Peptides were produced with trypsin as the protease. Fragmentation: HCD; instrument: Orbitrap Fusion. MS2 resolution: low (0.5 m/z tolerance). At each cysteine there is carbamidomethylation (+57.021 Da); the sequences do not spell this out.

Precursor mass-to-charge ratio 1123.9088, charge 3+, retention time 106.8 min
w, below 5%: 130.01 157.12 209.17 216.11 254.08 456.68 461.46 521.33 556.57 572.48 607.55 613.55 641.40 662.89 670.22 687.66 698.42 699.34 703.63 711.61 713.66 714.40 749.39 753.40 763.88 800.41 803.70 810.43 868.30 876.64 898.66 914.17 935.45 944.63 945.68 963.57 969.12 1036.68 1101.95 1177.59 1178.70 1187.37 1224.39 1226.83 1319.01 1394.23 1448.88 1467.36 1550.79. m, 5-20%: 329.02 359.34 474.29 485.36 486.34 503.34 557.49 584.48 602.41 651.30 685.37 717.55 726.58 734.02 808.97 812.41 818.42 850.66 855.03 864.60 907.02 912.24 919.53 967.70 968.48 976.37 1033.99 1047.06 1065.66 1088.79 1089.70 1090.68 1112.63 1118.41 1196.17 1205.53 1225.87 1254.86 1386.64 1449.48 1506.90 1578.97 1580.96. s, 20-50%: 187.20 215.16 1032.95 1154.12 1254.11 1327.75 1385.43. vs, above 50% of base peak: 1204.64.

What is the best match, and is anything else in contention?
- TIGSDQDFVTELLQAEGVAAVHGSAFGLGPNLR (confidence 99%)

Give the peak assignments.
187.20 = a_2+, 359.34 = b_4+, 556.57 = y_5+, 584.48 = b_6-H2O+, 602.41 = b_6+, 613.55 = y_12++, 717.55 = b_7+, 726.58 = y_7+, 734.02 = y_15++, 812.41 = y_17++, 864.60 = b_8+, 876.64 = y_18++, 912.24 = y_19++, 944.63 = y_9+, 945.68 = b_9-H2O+, 963.57 = b_9+, 976.37 = y_20++, 1032.95 = y_21++, 1088.79 = y_11+, 1089.70 = y_11+ isotope, 1090.68 = y_32+++, 1204.64 = y_24++, 1225.87 = y_12+, 1226.83 = y_12+ isotope, 1254.11 = y_25++

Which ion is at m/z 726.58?
The peak at m/z 726.58 is the ion y_7+, which here means the last 7 residues (GLGPNLR), charge 1+.

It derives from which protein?
Aminotransferase (BK022_13195, A0A1S1P8P9), residues 343 to 375; the same sequence is also encoded elsewhere (other genes: 1).

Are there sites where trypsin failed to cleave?
Missed cleavages: none.

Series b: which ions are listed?
b4, b6, b7, b8 and b9.